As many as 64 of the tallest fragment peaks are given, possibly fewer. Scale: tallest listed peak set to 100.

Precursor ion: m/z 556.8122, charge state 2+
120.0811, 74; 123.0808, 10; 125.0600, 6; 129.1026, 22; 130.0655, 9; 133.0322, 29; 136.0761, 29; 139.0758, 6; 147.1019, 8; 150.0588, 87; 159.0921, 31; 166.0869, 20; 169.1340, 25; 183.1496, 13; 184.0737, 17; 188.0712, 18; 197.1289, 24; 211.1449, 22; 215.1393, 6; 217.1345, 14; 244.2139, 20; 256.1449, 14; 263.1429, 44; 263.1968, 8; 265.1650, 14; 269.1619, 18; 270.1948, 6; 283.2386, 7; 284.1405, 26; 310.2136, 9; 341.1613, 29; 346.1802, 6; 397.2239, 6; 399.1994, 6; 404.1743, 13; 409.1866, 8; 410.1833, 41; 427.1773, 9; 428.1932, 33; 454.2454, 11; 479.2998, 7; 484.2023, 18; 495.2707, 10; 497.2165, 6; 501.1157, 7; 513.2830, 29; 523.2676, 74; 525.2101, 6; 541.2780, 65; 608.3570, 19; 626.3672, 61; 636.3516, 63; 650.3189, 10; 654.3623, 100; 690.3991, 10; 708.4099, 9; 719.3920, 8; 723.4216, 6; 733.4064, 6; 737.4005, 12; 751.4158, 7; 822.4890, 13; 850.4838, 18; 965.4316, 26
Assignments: 150.0588: y1+ +M | 263.1429: y2+ +L | 211.1449: b2+ +IP | 397.2239: b3+ +W | 454.2454: b4+ +G | 541.2780: b5+ +S | 654.3623: b6+ +I | 751.4158: b7+ +P | 850.4838: b8+ +V | 523.2676: b5-H2O+ | 636.3516: b6-H2O+ | 733.4064: b7-H2O+ | 183.1496: a2+ | 513.2830: a5+ | 626.3672: a6+ | 723.4216: a7+ | 822.4890: a8+ | 310.2136: int IPV | 341.1613: int PWG | 428.1932: int PWGS | 159.0921: W immonium
ID: IPWGSIPVLM (0.90); or PWGSIPVLML (0.05)
Different peptides fit this precursor.
Modified residues: none
Chemical formula: C54H85N11O12S
Calculated mass: 1111.6100 Da
Intensity explained: 52%
Bonds covered: 8 of 9
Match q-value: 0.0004
Protein: Complement C1q subcomponent subunit B (C1QB, P02746)
Protein positions: 5-14
Species: Homo sapiens

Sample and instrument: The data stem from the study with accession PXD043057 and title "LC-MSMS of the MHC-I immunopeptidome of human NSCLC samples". The sample was sourced from Homo sapiens. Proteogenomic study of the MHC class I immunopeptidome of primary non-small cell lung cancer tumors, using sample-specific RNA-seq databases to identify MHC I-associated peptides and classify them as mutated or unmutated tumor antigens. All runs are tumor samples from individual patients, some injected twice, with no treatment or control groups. Conditions of this sample: material: lung tumor tissue; clinical group: non-small cell lung carcinoma; extract: MHC class I immunoprecipitation (W6/32), eluted peptides. No protease step here; the peptides were measured undigested. Recorded on orbitrap.